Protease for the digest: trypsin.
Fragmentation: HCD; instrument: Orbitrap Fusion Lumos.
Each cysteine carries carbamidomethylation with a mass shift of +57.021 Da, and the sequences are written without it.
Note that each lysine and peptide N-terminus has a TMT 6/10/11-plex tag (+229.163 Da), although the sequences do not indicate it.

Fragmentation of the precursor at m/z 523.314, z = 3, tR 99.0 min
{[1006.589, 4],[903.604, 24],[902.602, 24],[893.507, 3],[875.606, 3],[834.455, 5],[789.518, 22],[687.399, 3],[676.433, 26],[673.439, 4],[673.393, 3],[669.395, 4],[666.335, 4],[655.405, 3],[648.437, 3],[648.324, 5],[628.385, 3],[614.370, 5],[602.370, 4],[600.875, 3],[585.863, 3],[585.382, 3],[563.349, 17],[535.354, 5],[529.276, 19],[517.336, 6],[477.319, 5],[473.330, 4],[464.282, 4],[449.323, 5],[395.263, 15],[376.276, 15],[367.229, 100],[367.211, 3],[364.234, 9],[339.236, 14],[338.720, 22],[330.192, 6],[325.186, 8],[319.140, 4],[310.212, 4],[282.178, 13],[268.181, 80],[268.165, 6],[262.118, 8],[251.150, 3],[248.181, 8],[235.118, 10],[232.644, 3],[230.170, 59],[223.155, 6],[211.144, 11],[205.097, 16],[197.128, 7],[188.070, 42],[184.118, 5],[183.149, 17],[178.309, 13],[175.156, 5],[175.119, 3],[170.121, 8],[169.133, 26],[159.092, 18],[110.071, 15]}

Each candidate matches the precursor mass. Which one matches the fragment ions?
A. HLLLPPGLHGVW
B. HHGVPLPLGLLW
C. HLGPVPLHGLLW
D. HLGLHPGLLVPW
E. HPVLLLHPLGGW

Candidate E.

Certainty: high, 99%
Marked peaks: 205.10 = y1, 262.12 = y2, 319.14 = y3, 529.28 = y5, 666.34 = y6, 367.23 = b1, 184.12 = b1 2+, 464.28 = b2, 232.64 = b2 2+, 563.35 = b3, 282.18 = b3 2+, 676.43 = b4, 338.72 = b4 2+, 789.52 = b5, 395.26 = b5 2+, 902.60 = b6, 339.24 = a1, 535.35 = a3, 648.44 = a4, 169.13 = int(PV-CO), 183.15 = int(PL-CO), 197.13 = int(PV), 211.14 = int(PL), 223.16 = int(LH-CO), 235.12 = int(HP), 251.15 = int(LH), 268.17 = int(PLG), 310.21 = int(PVL), 325.19 = int(PLGG), 364.23 = int(LLH), 477.32 = int(LLLH), 673.44 = int(PVLLLH), 110.07 = imm H, 159.09 = imm W, 230.17 = intact tag, 903.60 = b6 13C